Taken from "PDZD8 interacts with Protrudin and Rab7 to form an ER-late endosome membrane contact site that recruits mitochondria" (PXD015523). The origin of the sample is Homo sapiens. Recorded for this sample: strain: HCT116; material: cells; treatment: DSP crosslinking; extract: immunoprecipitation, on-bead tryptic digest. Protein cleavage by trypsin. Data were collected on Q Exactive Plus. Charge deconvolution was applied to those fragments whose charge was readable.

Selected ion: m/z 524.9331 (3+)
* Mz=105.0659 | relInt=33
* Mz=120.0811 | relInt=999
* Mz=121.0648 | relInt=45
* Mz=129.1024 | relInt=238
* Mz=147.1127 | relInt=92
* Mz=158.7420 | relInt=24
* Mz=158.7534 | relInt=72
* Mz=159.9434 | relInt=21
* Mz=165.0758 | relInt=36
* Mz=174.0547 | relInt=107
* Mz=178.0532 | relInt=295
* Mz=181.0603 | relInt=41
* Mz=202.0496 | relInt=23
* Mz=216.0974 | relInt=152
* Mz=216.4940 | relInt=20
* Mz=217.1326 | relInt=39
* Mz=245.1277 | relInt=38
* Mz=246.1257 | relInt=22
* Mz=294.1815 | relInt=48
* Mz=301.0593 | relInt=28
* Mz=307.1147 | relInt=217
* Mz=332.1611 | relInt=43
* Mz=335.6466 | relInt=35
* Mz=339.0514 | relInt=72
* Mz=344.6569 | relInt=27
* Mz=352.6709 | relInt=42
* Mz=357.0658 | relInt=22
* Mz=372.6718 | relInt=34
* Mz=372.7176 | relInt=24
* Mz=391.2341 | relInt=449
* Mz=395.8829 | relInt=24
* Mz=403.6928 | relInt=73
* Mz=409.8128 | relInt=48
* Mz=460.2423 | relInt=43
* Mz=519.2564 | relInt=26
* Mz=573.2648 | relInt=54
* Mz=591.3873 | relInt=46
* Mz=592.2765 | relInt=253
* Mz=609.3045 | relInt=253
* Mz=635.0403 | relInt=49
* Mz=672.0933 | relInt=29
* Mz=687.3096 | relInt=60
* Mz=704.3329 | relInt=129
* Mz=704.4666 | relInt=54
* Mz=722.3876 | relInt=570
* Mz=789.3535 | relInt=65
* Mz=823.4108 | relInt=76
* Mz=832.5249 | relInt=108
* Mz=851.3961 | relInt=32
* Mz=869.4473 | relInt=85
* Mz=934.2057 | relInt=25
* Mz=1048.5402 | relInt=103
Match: HNKKVDFQDTNAR, tentative
Annotation: 704.3329 = y6+; 352.6709 = y6++; 851.3961 = y7+; 722.3876 = b6+; 869.4473 = b7+; 687.3096 = y6-NH3+; 519.2564 = prec-NH3+++; 120.0811 = immonium F